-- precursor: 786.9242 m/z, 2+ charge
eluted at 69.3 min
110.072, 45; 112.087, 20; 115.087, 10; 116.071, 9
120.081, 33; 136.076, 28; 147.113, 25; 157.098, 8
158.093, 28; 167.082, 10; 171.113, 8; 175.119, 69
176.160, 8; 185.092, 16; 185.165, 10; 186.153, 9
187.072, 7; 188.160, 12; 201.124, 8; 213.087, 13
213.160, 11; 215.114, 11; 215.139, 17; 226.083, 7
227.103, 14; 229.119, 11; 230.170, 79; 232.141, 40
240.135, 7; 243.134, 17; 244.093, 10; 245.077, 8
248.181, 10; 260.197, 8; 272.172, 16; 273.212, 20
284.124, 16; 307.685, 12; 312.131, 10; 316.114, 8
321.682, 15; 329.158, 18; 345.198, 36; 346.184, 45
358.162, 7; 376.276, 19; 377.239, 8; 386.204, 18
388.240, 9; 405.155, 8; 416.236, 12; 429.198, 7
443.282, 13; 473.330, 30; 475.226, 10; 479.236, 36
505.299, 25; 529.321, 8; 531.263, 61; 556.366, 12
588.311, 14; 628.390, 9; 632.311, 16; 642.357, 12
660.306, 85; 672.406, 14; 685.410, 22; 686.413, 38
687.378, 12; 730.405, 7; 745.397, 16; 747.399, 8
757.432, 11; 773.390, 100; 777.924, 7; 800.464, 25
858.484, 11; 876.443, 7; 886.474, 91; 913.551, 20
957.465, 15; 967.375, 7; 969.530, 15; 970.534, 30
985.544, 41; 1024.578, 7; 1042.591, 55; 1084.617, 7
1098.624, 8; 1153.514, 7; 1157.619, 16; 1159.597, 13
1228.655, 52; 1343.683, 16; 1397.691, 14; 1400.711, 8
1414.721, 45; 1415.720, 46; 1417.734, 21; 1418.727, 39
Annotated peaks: imm R-NH3 = 112.087 | y1-NH3 = 158.093 | y1 = 175.119 | internal LV-CO = 185.165 | internal AD = 187.072 | internal LV = 213.160 | y2-NH3 = 215.114 | internal EI-CO = 215.139 | internal EN-H2O = 226.083 | whole tag = 230.170 | y2 = 232.141 | internal EI = 243.134 | internal EN = 244.093 | internal DE = 245.077 | internal ADE = 316.114 | y3-NH3 = 329.158 | b1 = 345.198 | y3 = 346.184 | internal DEI = 358.162 | a2 = 388.240 | b2 = 416.236 | internal ADEI = 429.198 | y4 = 475.226 | b3 = 531.263 | y5 = 588.311 | a4 = 632.311 | b4 = 660.306 | y6 = 687.378 | a5 = 745.397 | b5 = 773.390 | precursor-H2O++ = 777.924 | y7 = 800.464 | a6 = 858.484 | b6 = 886.474 | y8 = 913.551 | b7 = 985.544 | y9-H2O = 1024.578 | y9 = 1042.591 | b8 = 1098.624 | y10 = 1157.619 | y11 = 1228.655
Proposed sequence: [TMT6plex]-DADEILVLENGR (99%)
Chemical formula: C64[13C]4H114N17[15N]O24
Calculated monoisotopic mass: 1571.8358 Da
Precursor error: -1.2 ppm
Bonds covered: 11 of 11
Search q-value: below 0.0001
Precursor neutral mass: 1571.834 Da

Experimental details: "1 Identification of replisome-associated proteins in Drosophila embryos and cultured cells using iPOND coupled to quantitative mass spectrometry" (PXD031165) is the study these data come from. Species sampled: Drosophila melanogaster. Digested with trypsin. The data were collected using HCD fragmentation.